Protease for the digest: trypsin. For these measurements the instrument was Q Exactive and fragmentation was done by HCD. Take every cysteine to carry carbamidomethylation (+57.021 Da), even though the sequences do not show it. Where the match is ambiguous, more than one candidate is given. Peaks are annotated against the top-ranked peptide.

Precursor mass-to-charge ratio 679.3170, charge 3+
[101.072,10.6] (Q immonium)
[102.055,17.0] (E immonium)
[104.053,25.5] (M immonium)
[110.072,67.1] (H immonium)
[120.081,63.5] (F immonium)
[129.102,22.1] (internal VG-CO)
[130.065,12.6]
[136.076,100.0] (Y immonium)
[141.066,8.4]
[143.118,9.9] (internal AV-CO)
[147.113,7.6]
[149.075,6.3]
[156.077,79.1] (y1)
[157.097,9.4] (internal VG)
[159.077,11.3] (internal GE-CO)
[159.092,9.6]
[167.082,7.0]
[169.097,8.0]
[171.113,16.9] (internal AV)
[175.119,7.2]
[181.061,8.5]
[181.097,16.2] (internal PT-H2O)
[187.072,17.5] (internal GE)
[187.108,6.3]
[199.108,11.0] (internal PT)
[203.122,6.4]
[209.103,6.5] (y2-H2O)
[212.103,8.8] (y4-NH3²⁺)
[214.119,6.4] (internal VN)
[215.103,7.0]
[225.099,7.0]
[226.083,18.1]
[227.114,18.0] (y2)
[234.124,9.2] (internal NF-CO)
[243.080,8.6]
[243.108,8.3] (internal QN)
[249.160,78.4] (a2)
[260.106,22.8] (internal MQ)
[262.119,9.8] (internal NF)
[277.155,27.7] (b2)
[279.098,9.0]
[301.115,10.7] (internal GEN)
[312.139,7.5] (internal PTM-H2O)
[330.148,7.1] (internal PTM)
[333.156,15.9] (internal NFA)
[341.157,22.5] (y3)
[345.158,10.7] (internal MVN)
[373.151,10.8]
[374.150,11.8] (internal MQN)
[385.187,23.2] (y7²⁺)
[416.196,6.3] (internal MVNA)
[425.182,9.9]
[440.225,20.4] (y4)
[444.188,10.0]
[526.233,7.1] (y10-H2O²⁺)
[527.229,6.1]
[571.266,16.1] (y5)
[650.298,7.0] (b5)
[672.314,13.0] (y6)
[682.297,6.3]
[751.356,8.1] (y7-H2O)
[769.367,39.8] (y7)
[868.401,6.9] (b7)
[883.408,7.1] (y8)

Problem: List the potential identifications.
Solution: YIMQNFAVGENPTMVNAH
Probability: 0.99

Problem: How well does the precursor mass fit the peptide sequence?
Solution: A theoretical m/z of 679.3170 puts the error at 0.0 ppm.

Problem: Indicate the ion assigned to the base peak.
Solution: The signal at m/z 136.076 is annotated Y immonium: the immonium ion of tyrosine.

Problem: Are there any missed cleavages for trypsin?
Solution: No.